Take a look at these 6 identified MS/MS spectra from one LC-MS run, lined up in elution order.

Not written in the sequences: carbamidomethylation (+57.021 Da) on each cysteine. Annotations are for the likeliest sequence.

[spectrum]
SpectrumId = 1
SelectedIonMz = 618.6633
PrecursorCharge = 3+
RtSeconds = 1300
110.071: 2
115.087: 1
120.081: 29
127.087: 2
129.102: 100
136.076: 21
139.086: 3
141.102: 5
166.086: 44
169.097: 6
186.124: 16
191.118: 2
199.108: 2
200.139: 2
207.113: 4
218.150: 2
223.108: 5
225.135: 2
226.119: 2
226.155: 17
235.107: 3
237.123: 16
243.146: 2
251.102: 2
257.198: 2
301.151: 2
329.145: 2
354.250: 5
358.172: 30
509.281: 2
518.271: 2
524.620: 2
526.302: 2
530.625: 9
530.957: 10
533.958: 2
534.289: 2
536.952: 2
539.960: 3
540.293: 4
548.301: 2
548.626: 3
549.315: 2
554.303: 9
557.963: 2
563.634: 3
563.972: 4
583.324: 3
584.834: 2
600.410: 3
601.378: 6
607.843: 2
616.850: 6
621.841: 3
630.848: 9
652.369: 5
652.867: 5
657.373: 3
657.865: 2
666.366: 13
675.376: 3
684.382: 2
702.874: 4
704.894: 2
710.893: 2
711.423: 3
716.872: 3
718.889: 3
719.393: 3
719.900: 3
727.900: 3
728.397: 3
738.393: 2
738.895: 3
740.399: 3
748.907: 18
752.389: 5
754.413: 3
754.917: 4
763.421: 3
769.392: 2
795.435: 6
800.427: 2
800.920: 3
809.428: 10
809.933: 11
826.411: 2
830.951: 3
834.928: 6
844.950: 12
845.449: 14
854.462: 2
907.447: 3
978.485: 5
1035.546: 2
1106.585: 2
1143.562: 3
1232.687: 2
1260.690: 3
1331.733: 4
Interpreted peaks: F immonium 120.081 | Y immonium 136.076 | y(1) 166.086 | b(2)-NH3 169.097 | b(2) 186.124 | b(3)-H2O 225.135 | b(3)-NH3 226.119 | y(2) 237.123 | b(3) 243.146 | internal KGD 301.151 | internal PKK 354.250 | b(4) 358.172 | b(6) 583.324 | b(13)-H2O^2 675.376 | b(13)^2 684.382 | b(14)-H2O^2 718.889 | b(14)-H2O^2 isotope 719.393 | b(14)-H2O^2 2nd isotope 719.900 | b(14)^2 727.900 | b(14)^2 isotope 728.397 | y(13)-NH3^2 740.399 | y(13)^2 748.907 | b(15)-H2O^2 800.427 | b(15)-NH3^2 800.920 | b(15)^2 809.428 | b(15)^2 isotope 809.933 | y(15)-NH3^2 826.411 | y(15)^2 834.928 | b(16)^2 844.950 | b(16)^2 isotope 845.449 | y(10) 1143.562
Peptide: GKGDPKKPRGKMSSYAF
Estimated probability: 99%
Chemical formula: C82H132N24O23S; Mass error: +3.4 ppm; Observed mass: 1852.968 Da; Order not shown by the fragments: G1-K2, P5-K6, P8-S13

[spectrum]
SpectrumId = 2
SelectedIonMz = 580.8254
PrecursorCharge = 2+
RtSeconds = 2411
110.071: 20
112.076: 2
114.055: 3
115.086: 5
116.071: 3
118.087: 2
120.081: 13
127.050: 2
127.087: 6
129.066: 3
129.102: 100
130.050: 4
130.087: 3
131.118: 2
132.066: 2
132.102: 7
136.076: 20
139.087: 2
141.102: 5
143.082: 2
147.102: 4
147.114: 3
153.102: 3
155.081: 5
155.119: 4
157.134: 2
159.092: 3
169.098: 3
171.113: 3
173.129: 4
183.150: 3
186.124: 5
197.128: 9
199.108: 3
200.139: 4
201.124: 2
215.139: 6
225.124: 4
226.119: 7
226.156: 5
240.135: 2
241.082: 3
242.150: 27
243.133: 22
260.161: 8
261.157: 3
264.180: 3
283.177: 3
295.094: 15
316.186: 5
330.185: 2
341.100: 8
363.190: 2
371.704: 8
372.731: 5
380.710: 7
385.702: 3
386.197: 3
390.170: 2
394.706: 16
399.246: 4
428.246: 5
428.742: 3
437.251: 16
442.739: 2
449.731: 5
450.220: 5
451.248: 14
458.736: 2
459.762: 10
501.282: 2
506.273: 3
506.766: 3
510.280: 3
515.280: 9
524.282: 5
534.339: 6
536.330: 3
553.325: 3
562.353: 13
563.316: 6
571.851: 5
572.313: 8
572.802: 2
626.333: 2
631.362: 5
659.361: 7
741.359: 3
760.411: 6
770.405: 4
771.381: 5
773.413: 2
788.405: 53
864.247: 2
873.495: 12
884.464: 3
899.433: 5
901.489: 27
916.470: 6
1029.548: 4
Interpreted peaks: y(1) 132.102 | Y immonium 136.076 | y(2)-H2O 242.150 | y(2)-NH3 243.133 | y(2) 260.161 | b(5)^2 330.185 | b(6)-H2O^2 385.702 | b(6)-NH3^2 386.197 | b(6)^2 394.706 | b(3) 399.246 | b(7)-NH3^2 442.739 | b(7)^2 451.248 | b(8)-H2O^2 506.273 | b(8)-NH3^2 506.766 | b(8)^2 515.280 | prec-NH3^2 572.313 | b(5) 659.361 | a(6) 760.411 | b(6)-NH3 771.381 | b(6) 788.405 | a(7) 873.495 | b(7)-NH3 884.464 | b(7) 901.489 | b(8) 1029.548
Peptide: KRNPYEIQL
Estimated probability: 95%
Chemical formula: C52H85N15O15; Mass error: +1.1 ppm; Taxon: Homo sapiens; Observed mass: 1159.636 Da; Order not shown by the fragments: K1-N3, P4-Y5

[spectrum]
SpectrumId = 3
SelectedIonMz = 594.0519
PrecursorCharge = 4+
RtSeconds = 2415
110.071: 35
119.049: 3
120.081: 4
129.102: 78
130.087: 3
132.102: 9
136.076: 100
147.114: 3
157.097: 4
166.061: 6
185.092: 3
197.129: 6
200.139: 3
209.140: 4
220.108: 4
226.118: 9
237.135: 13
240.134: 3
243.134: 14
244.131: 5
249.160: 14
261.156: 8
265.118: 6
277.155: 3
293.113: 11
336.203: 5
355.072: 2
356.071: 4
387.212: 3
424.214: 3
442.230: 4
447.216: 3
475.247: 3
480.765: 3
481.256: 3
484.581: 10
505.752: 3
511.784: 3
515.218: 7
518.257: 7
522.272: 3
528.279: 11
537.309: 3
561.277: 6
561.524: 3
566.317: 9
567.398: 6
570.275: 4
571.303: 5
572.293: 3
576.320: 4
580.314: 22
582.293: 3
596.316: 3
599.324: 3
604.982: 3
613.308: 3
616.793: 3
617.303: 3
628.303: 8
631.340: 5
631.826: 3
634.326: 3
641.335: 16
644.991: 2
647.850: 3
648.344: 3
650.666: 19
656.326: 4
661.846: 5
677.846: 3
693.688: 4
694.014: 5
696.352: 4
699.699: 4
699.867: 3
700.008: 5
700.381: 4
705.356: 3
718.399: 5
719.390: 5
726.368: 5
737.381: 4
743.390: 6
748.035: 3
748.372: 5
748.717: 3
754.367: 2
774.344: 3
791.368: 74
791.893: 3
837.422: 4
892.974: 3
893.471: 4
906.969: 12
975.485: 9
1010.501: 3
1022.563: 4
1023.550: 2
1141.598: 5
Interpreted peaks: H immonium 110.071 | y(1) 132.102 | Y immonium 136.076 | internal PS-CO 157.097 | internal PS 185.092 | internal VH-CO 209.140 | internal VH 237.135 | y(2)-H2O 243.134 | a(2) 249.160 | internal YE-CO 265.118 | b(2) 277.155 | internal YE 293.113 | internal VVH 336.203 | y(3) 424.214 | internal PSKE 442.230 | y(13)^3 528.279 | y(9)^2 571.303 | b(16)^3 604.982 | b(11)^2 616.793 | b(17)^3 650.666 | b(12)-H2O^2 656.326 | y(11)^2 699.867 | internal PERVVH 718.399 | y(19)^3 737.381 | y(12)^2 743.390 | b(19)^3 748.035 | b(19)^3 isotope 748.372 | b(7)-NH3 774.344 | b(7) 791.368 | b(16)^2 906.969 | b(17)^2 975.485 | y(9) 1141.598
Peptide: YLERGGDPSKEPERVVHYEI
Estimated probability: 90%
Chemical formula: C105H161N29O34; Mass error: +1.0 ppm; Taxon: Homo sapiens; Observed mass: 2372.178 Da; Order not shown by the fragments: E3-D7, K10-E11, P12-V16, Y18-E19

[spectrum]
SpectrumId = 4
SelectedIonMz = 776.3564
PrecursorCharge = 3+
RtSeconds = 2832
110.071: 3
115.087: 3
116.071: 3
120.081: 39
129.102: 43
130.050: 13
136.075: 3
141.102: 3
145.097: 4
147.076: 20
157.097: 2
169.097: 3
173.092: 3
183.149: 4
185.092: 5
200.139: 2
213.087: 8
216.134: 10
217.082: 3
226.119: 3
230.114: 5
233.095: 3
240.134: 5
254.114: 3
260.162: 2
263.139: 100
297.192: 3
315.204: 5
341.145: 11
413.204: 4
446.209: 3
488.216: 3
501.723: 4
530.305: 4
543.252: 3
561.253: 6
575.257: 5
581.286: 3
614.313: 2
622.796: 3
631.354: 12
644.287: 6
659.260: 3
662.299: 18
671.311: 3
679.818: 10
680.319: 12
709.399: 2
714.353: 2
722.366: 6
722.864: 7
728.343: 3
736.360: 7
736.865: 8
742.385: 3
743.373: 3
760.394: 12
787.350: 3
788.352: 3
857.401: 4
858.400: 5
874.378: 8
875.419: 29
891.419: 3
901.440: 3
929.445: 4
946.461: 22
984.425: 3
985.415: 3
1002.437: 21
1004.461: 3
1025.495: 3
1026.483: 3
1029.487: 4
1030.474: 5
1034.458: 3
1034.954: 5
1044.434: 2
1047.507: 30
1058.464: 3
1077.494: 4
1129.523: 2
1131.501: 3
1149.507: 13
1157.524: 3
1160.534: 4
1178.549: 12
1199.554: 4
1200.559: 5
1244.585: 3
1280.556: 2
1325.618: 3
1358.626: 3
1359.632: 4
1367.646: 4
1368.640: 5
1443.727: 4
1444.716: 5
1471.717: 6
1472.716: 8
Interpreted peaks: F immonium 120.081 | y(1)-NH3 130.050 | y(1) 147.076 | b(3)^2 173.092 | internal PD-CO 185.092 | internal PD 213.087 | internal ES 217.082 | internal MT 233.095 | b(2)-H2O 240.134 | y(2) 260.162 | internal PDQ 341.145 | internal PDQF 488.216 | b(9)^2 501.723 | y(4) 530.305 | b(5) 561.253 | b(10)^2 575.257 | y(5) 631.354 | b(6)-H2O 644.287 | b(6) 662.299 | y(6)-H2O 742.385 | y(6)-NH3 743.373 | y(6) 760.394 | y(7)-NH3 858.400 | b(8) 874.378 | y(7) 875.419 | y(8) 946.461 | b(9)-H2O 984.425 | b(9)-NH3 985.415 | b(9) 1002.437 | y(9)-NH3 1030.474 | b(18)^2 1034.458 | b(18)^2 isotope 1034.954 | y(9) 1047.507 | b(10)-H2O 1131.501 | b(10) 1149.507 | y(10)-H2O 1160.534 | y(10) 1178.549 | b(11) 1280.556 | y(11) 1325.618
Peptide: KESSETPDQFMTADETRNLQ
Estimated probability: 99%
Chemical formula: C95H151N27O39S; Mass error: +3.9 ppm; Taxon: Homo sapiens; Observed mass: 2326.047 Da; Order not shown by the fragments: K1-S3, S4-E5, P7-D8, R17-N18

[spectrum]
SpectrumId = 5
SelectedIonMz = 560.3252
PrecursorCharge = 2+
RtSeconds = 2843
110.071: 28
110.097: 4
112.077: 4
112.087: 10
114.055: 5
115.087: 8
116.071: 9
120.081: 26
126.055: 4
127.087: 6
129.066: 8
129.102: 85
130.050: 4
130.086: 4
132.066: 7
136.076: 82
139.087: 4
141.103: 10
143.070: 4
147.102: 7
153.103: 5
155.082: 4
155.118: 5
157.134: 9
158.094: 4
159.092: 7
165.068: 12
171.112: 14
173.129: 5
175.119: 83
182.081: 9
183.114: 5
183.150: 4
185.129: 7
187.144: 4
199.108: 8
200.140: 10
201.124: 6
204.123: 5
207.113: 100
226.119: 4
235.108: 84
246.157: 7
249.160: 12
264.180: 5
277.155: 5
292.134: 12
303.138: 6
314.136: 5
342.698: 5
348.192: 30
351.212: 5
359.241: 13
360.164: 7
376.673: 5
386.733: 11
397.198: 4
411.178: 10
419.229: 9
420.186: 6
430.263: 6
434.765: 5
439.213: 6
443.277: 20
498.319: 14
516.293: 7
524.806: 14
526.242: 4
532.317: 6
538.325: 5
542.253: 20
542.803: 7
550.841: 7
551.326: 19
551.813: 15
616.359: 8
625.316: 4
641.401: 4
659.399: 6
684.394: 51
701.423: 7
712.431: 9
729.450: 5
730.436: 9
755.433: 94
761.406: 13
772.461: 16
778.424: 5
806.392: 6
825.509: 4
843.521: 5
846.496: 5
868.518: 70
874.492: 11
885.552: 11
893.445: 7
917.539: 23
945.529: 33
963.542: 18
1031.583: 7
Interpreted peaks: R-NH3 immonium 112.087 | Y immonium 136.076 | internal LA-CO 157.134 | y(1)-NH3 158.094 | W immonium 159.092 | y(1) 175.119 | internal LA 185.129 | a(2) 207.113 | b(2) 235.108 | y(2) 246.157 | internal YL-CO 249.160 | internal YL 277.155 | y(5)-NH3^2 342.698 | b(3) 348.192 | y(5)^2 351.212 | y(3) 359.241 | y(6)^2 386.733 | b(4) 419.229 | y(7)-NH3^2 434.765 | y(7)^2 443.277 | y(4)-NH3 498.319 | y(8)-NH3^2 516.293 | y(8)^2 524.806 | prec-H2O^2 551.326 | prec-NH3^2 551.813 | y(5)-NH3 684.394 | y(5) 701.423 | y(6)-NH3 755.433 | b(6) 761.406 | y(6) 772.461 | a(7) 846.496 | y(7)-NH3 868.518 | b(7) 874.492 | y(7) 885.552 | a(8) 917.539 | b(8) 945.529 | y(8)-NH3 1031.583
Peptide: AYLAWRLAR
Estimated probability: 99%
Chemical formula: C53H82N16O11; Mass error: +0.8 ppm; Taxon: Homo sapiens; Observed mass: 1118.636 Da; Order not shown by the fragments: W5-R6

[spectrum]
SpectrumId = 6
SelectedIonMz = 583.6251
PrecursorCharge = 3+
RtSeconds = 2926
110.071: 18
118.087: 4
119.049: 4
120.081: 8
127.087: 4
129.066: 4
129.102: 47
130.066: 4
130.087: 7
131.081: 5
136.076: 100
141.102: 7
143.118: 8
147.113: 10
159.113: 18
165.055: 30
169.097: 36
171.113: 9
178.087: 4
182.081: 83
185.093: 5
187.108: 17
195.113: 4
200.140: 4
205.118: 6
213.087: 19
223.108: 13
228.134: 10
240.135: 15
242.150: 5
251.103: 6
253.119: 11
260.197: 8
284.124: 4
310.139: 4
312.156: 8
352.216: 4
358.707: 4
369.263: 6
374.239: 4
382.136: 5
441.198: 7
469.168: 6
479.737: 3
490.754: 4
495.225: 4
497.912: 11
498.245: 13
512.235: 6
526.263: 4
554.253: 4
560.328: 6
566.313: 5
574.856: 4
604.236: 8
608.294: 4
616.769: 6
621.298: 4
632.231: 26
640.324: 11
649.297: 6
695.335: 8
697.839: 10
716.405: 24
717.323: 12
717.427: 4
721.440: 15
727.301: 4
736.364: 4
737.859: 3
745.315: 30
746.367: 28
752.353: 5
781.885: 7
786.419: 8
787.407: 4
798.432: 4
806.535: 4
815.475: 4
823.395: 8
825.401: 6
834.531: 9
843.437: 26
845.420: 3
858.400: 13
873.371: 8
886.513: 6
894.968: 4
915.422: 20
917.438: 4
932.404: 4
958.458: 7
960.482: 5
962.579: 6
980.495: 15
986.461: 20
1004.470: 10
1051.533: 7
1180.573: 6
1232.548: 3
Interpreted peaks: H immonium 110.071 | y(1)-H2O 129.102 | y(1)-NH3 130.087 | y(1) 147.113 | a(2) 159.113 | b(2)-H2O 169.097 | b(2) 187.108 | b(3)-H2O 240.135 | y(2) 260.197 | internal APD 284.124 | internal PDV 312.156 | y(3) 374.239 | internal PDVE 441.198 | y(8)^2 490.754 | y(13)^3 497.912 | y(13)^3 isotope 498.245 | internal PDVEA 512.235 | y(11)^2 640.324 | internal PDVEAH 649.297 | y(12)^2 697.839 | y(13)-NH3^2 737.859 | y(13)^2 746.367 | y(14)^2 781.885 | y(6) 786.419 | y(15)^2 825.401 | y(7) 843.437 | y(8) 980.495 | y(9) 1051.533 | y(10) 1180.573
Peptide: VSAPDVEAHGPEWNLK
Estimated probability: 99%
Chemical formula: C78H117N21O25; Mass error: +0.3 ppm; Taxon: Homo sapiens; Observed mass: 1747.853 Da; Order not shown by the fragments: P11-W13

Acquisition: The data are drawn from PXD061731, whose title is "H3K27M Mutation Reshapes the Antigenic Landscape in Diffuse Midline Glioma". Derived from Homo sapiens. Experimental condition: strain: BT245; material: cells; genotype: H3K27M knockout (mutant H3F3A allele disrupted); health: diffuse midline glioma, H3K27-altered; treatment: untreated; medium: tumour stem medium; extract: HLA class I immunoprecipitation (W6/32). No enzymatic digestion preceded the measurement of these peptides. The spectra come from Orbitrap Exploris 480, and fragmentation was by HCD.